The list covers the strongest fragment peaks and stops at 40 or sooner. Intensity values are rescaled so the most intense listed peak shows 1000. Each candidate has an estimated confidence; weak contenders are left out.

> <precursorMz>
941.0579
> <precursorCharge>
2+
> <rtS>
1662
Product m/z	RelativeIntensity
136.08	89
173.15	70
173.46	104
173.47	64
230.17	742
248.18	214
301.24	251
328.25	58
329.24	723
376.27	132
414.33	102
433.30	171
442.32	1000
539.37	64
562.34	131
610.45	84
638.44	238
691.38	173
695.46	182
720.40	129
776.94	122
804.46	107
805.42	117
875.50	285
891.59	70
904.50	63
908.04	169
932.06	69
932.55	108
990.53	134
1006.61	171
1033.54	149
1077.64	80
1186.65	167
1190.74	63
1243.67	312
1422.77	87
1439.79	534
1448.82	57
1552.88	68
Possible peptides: {"[+229.1629]-VLPVGPVDAIEE[+57.0215]K[+229.1629]": "90%"}
Modifications: a TMT 6/10/11-plex tag on the N-terminus, carbamidomethylation on E12 and a TMT 6/10/11-plex tag on K13 | Chemical formula: C80[13C]8H147N17[15N]2O25 | Matched intensity: 83% | Bond coverage: 11 of 12 | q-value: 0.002 | Source protein: Malate dehydrogenase (CTHT_0032190, G0S4Z3) | Residues: 298-310 | Neutral mass: 1880.101 Da | Order not shown by the fragments: P6-V7
Ion assignments:
y1	376.27
y2	562.34
y3	691.38
y4	804.46
y5	875.50
y6	990.53
y8	1186.65
y9	1243.67
y11	1439.79
y11^2	720.40
y12	1552.88
y12^2	776.94
b1	329.24
b2	442.32
b3	539.37
b4	638.44
b5	695.46
b7	891.59
b8	1006.61
b9	1077.64
b10	1190.74
y11-17	1422.77
a1	301.24
a2	414.33
a4	610.45
p-18^2	932.06
p-17^2	932.55
intact tag	230.17

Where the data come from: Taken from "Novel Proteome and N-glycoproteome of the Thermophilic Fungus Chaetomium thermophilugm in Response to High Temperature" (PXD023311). The sample originates from Thermochaetoides thermophila. Cleavage enzyme: trypsin. Mass spectrometer Q Exactive Plus, fragmentation HCD.